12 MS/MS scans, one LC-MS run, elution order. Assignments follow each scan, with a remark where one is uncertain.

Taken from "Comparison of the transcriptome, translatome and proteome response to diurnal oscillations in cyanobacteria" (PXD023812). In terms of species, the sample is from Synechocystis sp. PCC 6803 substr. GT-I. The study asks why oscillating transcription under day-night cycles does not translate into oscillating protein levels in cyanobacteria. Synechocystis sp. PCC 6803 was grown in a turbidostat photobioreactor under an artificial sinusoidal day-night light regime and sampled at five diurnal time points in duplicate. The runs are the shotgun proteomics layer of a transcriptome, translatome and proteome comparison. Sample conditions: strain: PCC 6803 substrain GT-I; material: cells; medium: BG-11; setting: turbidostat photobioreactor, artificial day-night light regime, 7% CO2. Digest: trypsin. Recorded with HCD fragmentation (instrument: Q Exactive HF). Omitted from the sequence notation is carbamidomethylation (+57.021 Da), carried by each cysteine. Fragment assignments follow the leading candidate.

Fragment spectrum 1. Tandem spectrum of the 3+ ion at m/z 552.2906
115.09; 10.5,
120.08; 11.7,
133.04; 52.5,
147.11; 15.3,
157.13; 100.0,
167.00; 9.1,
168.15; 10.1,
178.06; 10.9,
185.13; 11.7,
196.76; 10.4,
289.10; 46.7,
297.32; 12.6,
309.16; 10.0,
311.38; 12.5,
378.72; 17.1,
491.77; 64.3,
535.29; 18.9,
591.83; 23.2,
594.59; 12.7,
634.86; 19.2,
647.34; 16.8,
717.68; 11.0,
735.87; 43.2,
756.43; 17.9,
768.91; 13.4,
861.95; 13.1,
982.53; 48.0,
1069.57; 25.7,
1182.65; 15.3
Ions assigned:
  147.11 y1
  756.43 y6
  378.72 y6²⁺
  982.53 y8
  491.77 y8²⁺
  1069.57 y9
  535.29 y9²⁺
  1182.65 y10
  591.83 y10²⁺
  735.87 y12²⁺
  185.13 b2
  647.34 y11-NH3²⁺
  157.13 a2
  289.10 internal CQ
  133.04 C(cam) immonium
Possible peptides:
1) ALCQLSPEN[Deamidated]RQPLK: 70%
2) ALCQLSPENRQ[Deamidated]PLK: 15%

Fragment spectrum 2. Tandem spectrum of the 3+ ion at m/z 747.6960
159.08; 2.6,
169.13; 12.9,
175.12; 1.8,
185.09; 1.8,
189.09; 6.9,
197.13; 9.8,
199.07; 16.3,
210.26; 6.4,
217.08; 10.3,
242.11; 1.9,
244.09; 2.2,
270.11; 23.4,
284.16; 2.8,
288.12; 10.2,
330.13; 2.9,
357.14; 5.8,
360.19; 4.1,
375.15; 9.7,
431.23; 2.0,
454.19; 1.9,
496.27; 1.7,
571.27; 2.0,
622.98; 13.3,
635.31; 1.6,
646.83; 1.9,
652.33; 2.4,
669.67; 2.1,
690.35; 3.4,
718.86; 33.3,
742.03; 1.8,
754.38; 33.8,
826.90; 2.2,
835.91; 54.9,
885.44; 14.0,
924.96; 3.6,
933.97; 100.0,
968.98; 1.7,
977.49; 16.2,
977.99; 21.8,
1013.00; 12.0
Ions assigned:
  175.12 y1
  635.31 y7
  496.27 y10²⁺
  646.83 y13²⁺
  690.35 y14²⁺
  718.86 y15²⁺
  754.38 y16²⁺
  835.91 y17²⁺
  885.44 y18²⁺
  933.97 y19²⁺
  977.49 y20²⁺
  1013.00 y21²⁺
  217.08 b2
  288.12 b3
  375.15 b4
  571.27 b6
  826.90 y17-H2O²⁺
  924.96 y19-H2O²⁺
  968.98 y20-NH3²⁺
  199.07 b2-H2O
  270.11 b3-H2O
  357.14 b4-H2O
  454.19 b5-H2O
  189.09 a2
  742.03 prec-NH3³⁺
  159.08 internal AS
  169.13 internal PV-CO
  185.09 internal SP
  197.13 internal PV
  284.16 internal SPV
  360.19 internal PVY
  431.23 internal PVYA
  977.99 y20²⁺ isotope
Possible peptides:
1) N[Deamidated]TASPVYAGSTAESLRGTSAGSR: 98%

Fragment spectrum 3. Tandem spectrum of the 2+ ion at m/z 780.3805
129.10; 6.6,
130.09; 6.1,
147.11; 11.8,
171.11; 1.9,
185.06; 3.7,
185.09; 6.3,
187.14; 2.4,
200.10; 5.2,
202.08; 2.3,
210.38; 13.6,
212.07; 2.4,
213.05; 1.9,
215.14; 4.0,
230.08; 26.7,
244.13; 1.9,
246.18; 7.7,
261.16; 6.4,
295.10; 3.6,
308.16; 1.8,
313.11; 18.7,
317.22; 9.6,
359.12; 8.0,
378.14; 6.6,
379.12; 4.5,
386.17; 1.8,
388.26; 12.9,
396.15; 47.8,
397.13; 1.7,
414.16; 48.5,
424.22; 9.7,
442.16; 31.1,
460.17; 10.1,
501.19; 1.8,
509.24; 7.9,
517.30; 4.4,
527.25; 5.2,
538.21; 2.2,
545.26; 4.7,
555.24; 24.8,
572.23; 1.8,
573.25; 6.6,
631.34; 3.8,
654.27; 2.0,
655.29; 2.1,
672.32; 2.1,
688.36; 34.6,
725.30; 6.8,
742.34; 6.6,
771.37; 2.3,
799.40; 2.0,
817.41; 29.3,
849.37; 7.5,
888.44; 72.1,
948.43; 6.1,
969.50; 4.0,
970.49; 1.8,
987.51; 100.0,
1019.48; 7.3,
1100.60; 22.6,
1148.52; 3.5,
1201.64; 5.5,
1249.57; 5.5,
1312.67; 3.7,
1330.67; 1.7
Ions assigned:
  147.11 y1
  246.18 y2
  317.22 y3
  388.26 y4
  517.30 y5
  631.34 y6
  688.36 y7
  817.41 y8
  888.44 y9
  987.51 y10
  1100.60 y11
  1201.64 y12
  230.08 b2
  359.12 b3
  460.17 b4
  573.25 b5
  672.32 b6
  129.10 y1-H2O
  130.09 y1-NH3
  799.40 y8-H2O
  969.50 y10-H2O
  970.49 y10-NH3
  1312.67 y13-H2O
  212.07 b2-H2O
  213.05 b2-NH3
  442.16 b4-H2O
  555.24 b5-H2O
  655.29 b6-NH3
  202.08 a2
  545.26 a5
  771.37 prec-H2O²⁺
  171.11 internal VA
  187.14 internal TI-CO
  215.14 internal TI
  386.17 internal NEAA
Possible peptides:
1) DNT[Formyl]TIVAEGNEAAVK: 85%
2) DNTT[Formyl]IVAEGNEAAVK: 5%

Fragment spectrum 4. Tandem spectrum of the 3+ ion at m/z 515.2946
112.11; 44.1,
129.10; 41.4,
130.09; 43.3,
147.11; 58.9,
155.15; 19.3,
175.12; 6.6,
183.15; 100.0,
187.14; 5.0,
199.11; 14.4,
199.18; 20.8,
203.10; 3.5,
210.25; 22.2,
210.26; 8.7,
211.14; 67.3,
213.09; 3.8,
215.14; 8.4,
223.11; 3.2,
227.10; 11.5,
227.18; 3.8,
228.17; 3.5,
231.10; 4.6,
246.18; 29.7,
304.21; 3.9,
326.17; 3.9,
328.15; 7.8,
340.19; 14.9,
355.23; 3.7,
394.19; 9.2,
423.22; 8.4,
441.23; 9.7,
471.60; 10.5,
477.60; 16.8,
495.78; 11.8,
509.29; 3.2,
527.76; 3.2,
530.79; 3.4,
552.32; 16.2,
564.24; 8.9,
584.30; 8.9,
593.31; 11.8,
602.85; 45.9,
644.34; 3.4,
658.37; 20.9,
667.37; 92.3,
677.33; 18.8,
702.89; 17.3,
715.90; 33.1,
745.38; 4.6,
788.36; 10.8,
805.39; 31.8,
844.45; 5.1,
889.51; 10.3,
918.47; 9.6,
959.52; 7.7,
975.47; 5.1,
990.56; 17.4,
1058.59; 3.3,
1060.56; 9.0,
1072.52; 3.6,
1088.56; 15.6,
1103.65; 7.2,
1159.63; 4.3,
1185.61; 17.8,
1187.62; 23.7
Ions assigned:
  147.11 y1
  246.18 y2
  889.51 y8
  990.56 y9
  495.78 y9²⁺
  1103.65 y10
  552.32 y10²⁺
  602.85 y11²⁺
  667.37 y12²⁺
  702.89 y13²⁺
  211.14 b2
  340.19 b3
  441.23 b4
  1185.61 b11
  593.31 b11²⁺
  129.10 y1-H2O
  130.09 y1-NH3
  228.17 y2-H2O
  658.37 y12-H2O²⁺
  423.22 b4-H2O
  584.30 b11-H2O²⁺
  112.11 a1
  183.15 a2
  509.29 prec-H2O³⁺
  187.14 internal TL-CO
  203.10 internal ET-CO
  213.09 internal ET-H2O
  215.14 internal TL
  231.10 internal ET
Possible peptides:
1) [Delta:H(2)C(2)]-IAETLTGSRETIVK: 75%

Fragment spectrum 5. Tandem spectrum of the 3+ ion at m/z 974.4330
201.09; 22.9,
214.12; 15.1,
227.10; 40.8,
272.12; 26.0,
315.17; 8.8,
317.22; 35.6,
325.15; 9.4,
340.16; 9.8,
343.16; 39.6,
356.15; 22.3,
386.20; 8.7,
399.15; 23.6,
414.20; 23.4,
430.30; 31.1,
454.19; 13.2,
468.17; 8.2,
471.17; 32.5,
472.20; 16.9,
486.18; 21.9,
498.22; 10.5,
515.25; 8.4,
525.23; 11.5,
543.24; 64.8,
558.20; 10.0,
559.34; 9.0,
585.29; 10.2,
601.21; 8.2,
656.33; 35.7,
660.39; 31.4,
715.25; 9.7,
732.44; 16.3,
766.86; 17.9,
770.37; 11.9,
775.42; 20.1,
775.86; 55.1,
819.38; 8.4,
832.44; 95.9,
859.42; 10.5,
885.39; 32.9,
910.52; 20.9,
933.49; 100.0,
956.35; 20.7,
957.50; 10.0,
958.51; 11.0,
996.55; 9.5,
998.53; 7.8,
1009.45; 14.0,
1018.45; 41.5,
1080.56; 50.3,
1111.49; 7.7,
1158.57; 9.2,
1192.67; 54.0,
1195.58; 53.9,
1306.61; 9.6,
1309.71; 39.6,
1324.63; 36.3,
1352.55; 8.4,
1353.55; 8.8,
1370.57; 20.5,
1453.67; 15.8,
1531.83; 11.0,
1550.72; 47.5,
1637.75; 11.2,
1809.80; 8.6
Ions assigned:
  317.22 y3
  430.30 y4
  559.34 y5
  660.39 y6
  775.42 y7
  832.44 y8
  933.49 y9
  1080.56 y10
  1195.58 y11
  1324.63 y12
  1453.67 y13
  1550.72 y14
  775.86 y14²⁺
  1637.75 y15
  819.38 y15²⁺
  1809.80 y17
  1018.45 y19²⁺
  214.12 b3
  343.16 b4
  414.20 b5
  543.24 b6
  656.33 b7
  770.37 b8
  885.39 b9
  1111.49 b11
  1370.57 b14
  1306.61 y12-H2O
  766.86 y14-H2O²⁺
  1009.45 y19-H2O²⁺
  325.15 b4-H2O
  525.23 b6-H2O
  1352.55 b14-H2O
  1353.55 b14-NH3
  315.17 a4
  386.20 a5
  515.25 a6
  201.09 internal AE
  227.10 internal PE
  272.12 internal AAE
  356.15 internal PEE
  399.15 internal DPEG
  471.17 internal PEED
  472.20 internal EIND
  486.18 internal PEGDS
Possible peptides:
1) AAAEAEINDPEGDSPEEDFTGDTELGLK picked at isotope +1: 99%

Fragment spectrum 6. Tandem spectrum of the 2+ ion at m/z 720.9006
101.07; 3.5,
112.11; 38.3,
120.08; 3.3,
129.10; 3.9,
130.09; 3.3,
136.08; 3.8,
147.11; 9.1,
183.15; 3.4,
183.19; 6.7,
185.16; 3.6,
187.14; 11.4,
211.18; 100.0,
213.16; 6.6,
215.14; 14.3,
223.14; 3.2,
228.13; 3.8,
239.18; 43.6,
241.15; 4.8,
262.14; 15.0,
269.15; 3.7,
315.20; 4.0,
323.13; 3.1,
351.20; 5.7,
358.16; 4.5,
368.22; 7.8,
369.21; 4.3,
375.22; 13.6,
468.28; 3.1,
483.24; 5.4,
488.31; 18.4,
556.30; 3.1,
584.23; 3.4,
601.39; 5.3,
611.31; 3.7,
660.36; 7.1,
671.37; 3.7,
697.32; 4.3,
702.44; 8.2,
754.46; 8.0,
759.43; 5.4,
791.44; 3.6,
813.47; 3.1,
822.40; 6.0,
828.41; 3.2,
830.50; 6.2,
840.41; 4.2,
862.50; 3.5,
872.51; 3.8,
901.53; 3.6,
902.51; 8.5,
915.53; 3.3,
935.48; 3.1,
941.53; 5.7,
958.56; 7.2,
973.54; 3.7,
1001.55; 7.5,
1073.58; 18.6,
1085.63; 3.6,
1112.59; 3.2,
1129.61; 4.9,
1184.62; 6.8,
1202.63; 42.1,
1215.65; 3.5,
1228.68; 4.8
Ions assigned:
  147.11 y1
  262.14 y2
  375.22 y3
  488.31 y4
  601.39 y5
  702.44 y6
  830.50 y7
  958.56 y8
  1073.58 y9
  1202.63 y10
  239.18 b2
  368.22 b3
  483.24 b4
  611.31 b5
  840.41 b7
  129.10 y1-H2O
  130.09 y1-NH3
  813.47 y7-NH3
  941.53 y8-NH3
  1184.62 y10-H2O
  822.40 b7-H2O
  935.48 b8-H2O
  211.18 a2
  187.14 internal TI-CO
  215.14 internal TI
  358.16 internal LED
  101.07 Q immonium
Possible peptides:
1) [Delta:H(2)C(2)]-VLEDQQTILLDK: 45%

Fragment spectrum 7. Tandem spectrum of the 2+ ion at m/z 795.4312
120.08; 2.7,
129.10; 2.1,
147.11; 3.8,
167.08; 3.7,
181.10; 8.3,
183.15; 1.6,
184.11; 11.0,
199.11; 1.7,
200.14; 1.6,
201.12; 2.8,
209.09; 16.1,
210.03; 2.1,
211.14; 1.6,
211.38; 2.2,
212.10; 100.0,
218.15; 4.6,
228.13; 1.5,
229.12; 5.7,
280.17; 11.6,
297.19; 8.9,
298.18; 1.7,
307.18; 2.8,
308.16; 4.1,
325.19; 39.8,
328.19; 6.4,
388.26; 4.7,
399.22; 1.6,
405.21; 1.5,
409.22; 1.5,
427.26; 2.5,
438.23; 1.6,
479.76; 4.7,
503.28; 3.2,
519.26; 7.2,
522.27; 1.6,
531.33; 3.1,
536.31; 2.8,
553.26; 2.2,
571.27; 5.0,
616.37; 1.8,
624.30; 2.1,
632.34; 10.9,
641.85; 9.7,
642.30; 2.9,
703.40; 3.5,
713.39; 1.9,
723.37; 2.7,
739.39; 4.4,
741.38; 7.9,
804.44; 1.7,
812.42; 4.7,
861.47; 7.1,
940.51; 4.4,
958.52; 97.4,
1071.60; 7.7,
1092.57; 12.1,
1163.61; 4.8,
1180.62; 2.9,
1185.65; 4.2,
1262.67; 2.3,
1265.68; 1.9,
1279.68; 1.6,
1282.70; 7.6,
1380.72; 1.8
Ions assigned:
  409.22 y3
  1092.57 y10
  1163.61 y11
  1262.67 y12
  229.12 b2
  328.19 b3
  427.26 b4
  201.12 a2
  120.08 F immonium
Possible peptides:
1) N[Deamidated]IVVAPSILSADFSR: 35%

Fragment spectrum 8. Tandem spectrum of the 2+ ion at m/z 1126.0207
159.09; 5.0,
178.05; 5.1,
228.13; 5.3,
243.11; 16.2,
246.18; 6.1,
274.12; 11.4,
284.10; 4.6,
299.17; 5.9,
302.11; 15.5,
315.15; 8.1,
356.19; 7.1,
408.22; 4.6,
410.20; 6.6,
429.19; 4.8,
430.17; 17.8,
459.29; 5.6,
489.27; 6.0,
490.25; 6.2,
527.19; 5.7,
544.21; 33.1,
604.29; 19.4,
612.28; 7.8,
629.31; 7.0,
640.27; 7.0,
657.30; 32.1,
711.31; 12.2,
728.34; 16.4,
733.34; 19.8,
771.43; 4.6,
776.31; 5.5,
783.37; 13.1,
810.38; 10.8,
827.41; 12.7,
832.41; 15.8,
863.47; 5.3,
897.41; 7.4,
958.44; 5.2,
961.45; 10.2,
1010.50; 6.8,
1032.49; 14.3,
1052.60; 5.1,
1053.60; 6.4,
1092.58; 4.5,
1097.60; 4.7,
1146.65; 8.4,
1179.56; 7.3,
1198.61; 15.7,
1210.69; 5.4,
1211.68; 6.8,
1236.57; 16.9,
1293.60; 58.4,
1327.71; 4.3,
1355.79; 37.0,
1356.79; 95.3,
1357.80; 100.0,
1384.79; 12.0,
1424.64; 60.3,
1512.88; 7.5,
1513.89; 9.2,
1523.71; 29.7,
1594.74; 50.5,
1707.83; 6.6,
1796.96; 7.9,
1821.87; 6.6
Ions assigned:
  246.18 y2
  489.27 y4
  604.29 y5
  733.34 y6
  832.41 y7
  961.45 y8
  1032.49 y9
  1179.56 y10
  1236.57 y11
  1293.60 y12
  1424.64 y13
  1523.71 y14
  1594.74 y15
  1707.83 y16
  1821.87 y17
  302.11 b2
  430.17 b3
  544.21 b4
  657.30 b5
  728.34 b6
  827.41 b7
  958.44 b8
  284.10 b2-H2O
  527.19 b4-NH3
  640.27 b5-NH3
  711.31 b6-NH3
  810.38 b7-NH3
  274.12 a2
  629.31 a5
  228.13 internal NI
  243.11 internal QN
  299.17 internal NIA
  315.15 internal WQ
  356.19 internal QNI
  429.19 internal WQN
  159.09 W immonium
Possible peptides:
1) DWQNIAVMGGFAEVEN[Deamidated]NEVK: 55%
2) DWQNIAVMGGFAEVENN[Deamidated]EVK: 40%

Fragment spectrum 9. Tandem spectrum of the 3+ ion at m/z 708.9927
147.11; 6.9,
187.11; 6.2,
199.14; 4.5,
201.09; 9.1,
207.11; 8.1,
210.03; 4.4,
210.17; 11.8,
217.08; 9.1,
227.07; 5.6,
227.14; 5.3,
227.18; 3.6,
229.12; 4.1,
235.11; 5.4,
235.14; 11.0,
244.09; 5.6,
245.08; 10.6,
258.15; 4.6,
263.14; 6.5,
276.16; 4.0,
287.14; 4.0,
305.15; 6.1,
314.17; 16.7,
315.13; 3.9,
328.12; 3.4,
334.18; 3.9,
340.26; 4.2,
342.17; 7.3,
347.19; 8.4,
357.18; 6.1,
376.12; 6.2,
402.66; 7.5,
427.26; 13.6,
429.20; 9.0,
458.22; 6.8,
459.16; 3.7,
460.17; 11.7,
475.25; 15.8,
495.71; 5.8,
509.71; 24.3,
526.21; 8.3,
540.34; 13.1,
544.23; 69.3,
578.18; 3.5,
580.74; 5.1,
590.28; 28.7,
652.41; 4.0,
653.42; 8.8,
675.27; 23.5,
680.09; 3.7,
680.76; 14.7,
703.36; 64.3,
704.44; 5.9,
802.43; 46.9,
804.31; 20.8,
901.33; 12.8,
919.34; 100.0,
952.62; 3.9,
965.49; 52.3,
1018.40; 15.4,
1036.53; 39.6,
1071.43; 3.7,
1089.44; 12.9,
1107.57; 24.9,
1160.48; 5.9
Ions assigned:
  147.11 y1
  276.16 y2
  347.19 y3
  475.25 y4
  590.28 y5
  703.36 y6
  802.43 y7
  965.49 y8
  1036.53 y9
  1107.57 y10
  227.14 b2
  342.17 b3
  429.20 b4
  544.23 b5
  675.27 b6
  804.31 b7
  919.34 b8
  1018.40 b9
  1089.44 b10
  1160.48 b11
  258.15 y2-H2O
  458.22 y4-NH3
  526.21 b5-H2O
  901.33 b8-H2O
  1071.43 b10-H2O
  199.14 a2
  314.17 a3
  201.09 internal AE
  207.11 internal AY-CO
  217.08 internal ED-CO
  227.07 internal ED-H2O
  229.12 internal LD
  235.11 internal AY
  235.14 internal YV-CO
  244.09 internal DQ
  245.08 internal ED
  263.14 internal YV
  315.13 internal DQA
  334.18 internal AYV
  357.18 internal LDQ
  376.12 internal DME
Possible peptides:
1) [Delta:H(2)C(2)]-ISDSDMEDVAAYVLDQAEK: 85%

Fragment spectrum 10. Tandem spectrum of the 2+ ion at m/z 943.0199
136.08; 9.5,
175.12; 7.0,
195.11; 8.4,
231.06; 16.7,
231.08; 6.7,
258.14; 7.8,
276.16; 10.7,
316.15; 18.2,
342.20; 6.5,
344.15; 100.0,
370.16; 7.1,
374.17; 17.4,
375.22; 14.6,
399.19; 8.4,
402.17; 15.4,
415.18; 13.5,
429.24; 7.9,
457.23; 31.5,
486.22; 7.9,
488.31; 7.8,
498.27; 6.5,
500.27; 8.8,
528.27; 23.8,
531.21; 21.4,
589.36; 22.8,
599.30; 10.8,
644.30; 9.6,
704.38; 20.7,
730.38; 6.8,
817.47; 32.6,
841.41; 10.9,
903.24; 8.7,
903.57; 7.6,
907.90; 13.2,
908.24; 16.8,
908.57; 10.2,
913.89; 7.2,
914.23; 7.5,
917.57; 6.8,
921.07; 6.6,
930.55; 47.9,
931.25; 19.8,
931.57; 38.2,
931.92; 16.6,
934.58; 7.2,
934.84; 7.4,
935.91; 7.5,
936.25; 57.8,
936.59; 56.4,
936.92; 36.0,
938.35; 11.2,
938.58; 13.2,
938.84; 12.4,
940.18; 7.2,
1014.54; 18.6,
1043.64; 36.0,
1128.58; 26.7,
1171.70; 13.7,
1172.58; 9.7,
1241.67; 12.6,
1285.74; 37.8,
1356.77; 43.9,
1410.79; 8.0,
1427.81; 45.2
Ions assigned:
  276.16 y2
  375.22 y3
  488.31 y4
  589.36 y5
  704.38 y6
  817.47 y7
  930.55 y8
  1043.64 y9
  1171.70 y10
  1285.74 y11
  1356.77 y12
  1427.81 y13
  231.06 b2
  344.15 b3
  457.23 b4
  528.27 b5
  599.30 b6
  841.41 b8
  258.14 y2-H2O
  1410.79 y13-NH3
  316.15 a3
  429.24 a4
  500.27 a5
  342.20 internal DLL
Possible peptides:
1) DDLLAANQIILDTLVEK picked at isotope +1: 99%

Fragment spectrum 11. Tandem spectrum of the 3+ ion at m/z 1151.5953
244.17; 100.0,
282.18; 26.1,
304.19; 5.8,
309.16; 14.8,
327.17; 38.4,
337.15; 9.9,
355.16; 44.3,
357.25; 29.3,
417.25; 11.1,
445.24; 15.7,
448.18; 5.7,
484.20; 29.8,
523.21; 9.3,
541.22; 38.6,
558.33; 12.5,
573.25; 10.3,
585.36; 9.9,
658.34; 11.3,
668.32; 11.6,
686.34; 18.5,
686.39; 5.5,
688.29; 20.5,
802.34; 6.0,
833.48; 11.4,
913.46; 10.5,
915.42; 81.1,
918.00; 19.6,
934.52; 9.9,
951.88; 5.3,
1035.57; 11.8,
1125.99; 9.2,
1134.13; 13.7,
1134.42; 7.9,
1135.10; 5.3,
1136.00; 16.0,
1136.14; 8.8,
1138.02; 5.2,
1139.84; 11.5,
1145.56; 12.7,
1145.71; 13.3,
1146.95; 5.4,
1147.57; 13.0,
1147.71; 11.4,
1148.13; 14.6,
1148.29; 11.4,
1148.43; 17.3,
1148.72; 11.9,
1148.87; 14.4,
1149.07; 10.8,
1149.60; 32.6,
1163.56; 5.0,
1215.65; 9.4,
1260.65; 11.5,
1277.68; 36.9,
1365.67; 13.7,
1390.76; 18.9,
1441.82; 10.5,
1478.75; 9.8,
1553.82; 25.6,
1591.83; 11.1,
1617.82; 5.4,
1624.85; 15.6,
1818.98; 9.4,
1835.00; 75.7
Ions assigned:
  244.17 y2
  357.25 y3
  585.36 y5
  833.48 y7
  417.25 y7²⁺
  934.52 y8
  1035.57 y9
  1149.60 y10
  1277.68 y11
  1390.76 y12
  1553.82 y13
  1624.85 y14
  1835.00 y16
  918.00 y16²⁺
  1260.65 y11-NH3
  355.16 b4-H2O
  484.20 b5-H2O
  541.22 b6-H2O
  688.29 b7-H2O
  802.34 b8-H2O
  915.42 b9-H2O
  282.18 internal PIA
  445.24 internal PIAY
  448.18 internal EGFN
  558.33 internal PIAYI
Possible peptides:
1) Q[Deamidated]GSVEGFNINGTLEGIPIAYIQNTTTFDIIPK picked at isotope +1: 55%
2) QGSVEGFNIN[Deamidated]GTLEGIPIAYIQNTTTFDIIPK picked at isotope +1: 15%
3) QGSVEGFN[Deamidated]INGTLEGIPIAYIQNTTTFDIIPK picked at isotope +1: 15%

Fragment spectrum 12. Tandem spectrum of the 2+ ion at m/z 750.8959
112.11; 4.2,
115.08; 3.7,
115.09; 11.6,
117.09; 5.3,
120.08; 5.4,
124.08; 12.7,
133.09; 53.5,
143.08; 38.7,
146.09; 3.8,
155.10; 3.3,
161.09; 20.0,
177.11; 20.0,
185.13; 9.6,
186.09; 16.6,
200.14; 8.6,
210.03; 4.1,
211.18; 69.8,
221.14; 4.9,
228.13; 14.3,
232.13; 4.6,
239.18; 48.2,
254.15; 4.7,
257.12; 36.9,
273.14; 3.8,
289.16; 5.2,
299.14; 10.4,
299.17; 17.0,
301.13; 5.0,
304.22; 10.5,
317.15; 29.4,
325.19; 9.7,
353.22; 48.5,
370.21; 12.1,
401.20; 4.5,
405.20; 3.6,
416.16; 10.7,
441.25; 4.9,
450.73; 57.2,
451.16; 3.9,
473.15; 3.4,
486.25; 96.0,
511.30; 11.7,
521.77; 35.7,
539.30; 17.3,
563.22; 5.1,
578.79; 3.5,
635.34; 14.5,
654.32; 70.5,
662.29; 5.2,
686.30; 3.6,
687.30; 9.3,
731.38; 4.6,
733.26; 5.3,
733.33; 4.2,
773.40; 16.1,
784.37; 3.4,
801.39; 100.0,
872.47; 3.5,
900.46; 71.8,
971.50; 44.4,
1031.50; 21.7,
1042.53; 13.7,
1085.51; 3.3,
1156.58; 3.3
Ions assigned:
  161.09 y2
  232.13 y3
  239.18 b2
  353.22 b3
  539.30 b4
  654.32 b5
  801.39 b6
  900.46 b7
  971.50 b8
  1042.53 b9
  1156.58 b10
  143.08 y2-H2O
  784.37 b6-NH3
  112.11 a1
  211.18 a2
  511.30 a4
  773.40 a6
  872.47 a7
  185.13 internal LA
  186.09 internal AN
  200.14 internal NL-CO
  228.13 internal NL
  257.12 internal AAN
  273.14 internal NW-CO
  299.17 internal ANL
  301.13 internal NW
  370.21 internal AANL
  416.16 internal NWD
  563.22 internal NWDF
  120.08 F immonium
Possible peptides:
1) [Delta:H(2)C(2)]-LVNWDFVAANLAAA: 90%